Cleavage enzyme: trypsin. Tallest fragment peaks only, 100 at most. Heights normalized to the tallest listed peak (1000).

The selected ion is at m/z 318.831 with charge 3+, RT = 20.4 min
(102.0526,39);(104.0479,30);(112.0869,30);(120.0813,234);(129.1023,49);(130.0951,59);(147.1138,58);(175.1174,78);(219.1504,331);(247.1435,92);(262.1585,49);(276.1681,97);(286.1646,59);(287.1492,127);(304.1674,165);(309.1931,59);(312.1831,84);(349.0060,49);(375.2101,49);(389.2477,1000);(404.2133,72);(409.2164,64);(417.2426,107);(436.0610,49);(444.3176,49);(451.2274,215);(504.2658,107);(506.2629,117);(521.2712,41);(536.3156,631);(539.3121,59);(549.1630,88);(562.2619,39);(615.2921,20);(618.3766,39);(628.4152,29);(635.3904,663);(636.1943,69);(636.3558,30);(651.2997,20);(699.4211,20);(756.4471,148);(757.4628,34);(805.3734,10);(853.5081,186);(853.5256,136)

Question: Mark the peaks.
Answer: {"175.1174": "y1", "304.1674": "y2", "451.2274": "y3", "651.2997": "y5", "404.2133": "y6++", "375.2101": "b3", "504.2658": "b4", "562.2619": "y4-H2O", "286.1646": "b2-H2O", "287.1492": "b2-NH3", "112.0869": "imm(R-NH3)", "120.0813": "imm(F)"}

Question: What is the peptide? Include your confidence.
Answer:
1. FRAEFER: near certain

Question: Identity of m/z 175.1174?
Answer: m/z: 175.1174 | Ion: y1 | Description: the last residue (R), charge 1+